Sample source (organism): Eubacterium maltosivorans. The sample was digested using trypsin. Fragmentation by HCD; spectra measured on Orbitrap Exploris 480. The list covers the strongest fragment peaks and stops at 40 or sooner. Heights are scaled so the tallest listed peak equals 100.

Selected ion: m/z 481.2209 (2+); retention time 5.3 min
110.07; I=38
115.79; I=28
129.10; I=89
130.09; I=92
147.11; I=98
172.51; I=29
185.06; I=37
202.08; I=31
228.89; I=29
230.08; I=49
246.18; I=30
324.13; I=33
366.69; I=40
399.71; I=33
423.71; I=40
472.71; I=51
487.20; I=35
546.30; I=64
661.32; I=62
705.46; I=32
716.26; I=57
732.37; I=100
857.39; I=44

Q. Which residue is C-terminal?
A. Lysine, K.

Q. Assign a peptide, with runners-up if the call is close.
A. DNADHYVK
Reliability: secure, 99%

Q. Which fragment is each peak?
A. 110.07 [imm. H]; 129.10 [y1-H2O]; 130.09 [y1-NH3]; 147.11 [y1]; 202.08 [a2]; 230.08 [b2]; 246.18 [y2]; 366.69 [y6²⁺]; 423.71 [y7²⁺]; 472.71 [p-NH3²⁺]; 487.20 [ADHY internal]; 546.30 [y4]; 661.32 [y5]; 716.26 [b6]; 732.37 [y6]

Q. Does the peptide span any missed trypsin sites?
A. Missed cleavages: none.